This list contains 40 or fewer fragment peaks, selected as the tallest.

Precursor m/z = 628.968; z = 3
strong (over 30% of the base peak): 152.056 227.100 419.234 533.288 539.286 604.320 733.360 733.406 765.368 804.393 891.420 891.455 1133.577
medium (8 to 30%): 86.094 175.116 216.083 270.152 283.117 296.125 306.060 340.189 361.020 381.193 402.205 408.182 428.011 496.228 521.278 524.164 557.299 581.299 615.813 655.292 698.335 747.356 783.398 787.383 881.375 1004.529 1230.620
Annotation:
m/z 175.116: y1
m/z 419.234: y3
m/z 533.288: y4
m/z 604.320: y5
m/z 733.360: y6
m/z 804.393: y7
m/z 891.420: y8
m/z 1004.529: y9
m/z 1133.577: y10
m/z 1230.620: y11
m/z 615.813: y11(2+)
m/z 881.375: b8
m/z 787.383: y7-NH3
m/z 557.299: b6-H3PO4
m/z 783.398: b8-H3PO4
m/z 340.189: LPE internal
m/z 86.094: imm. L/I
Potential peptides: {"S[+79.9663]SSSLLPELSAEANPFR": "45%", "SSSS[+79.9663]LLPELSAEANPFR": "25%", "SS[+79.9663]SSLLPELSAEANPFR": "15%", "SSS[+79.9663]SLLPELSAEANPFR": "15%"}
Localization is not certain.
Source protein: Z-ring associated protein G (zapG, P0ADW5)
Position in protein: 80-96
Neutral mass: 1883.882 Da

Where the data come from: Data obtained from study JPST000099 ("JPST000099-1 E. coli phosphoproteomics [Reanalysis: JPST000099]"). Sample origin: Escherichia coli. Sample details: extract: phosphopeptide enrichment. enzyme=trypsin. MS used: TripleTOF 5600.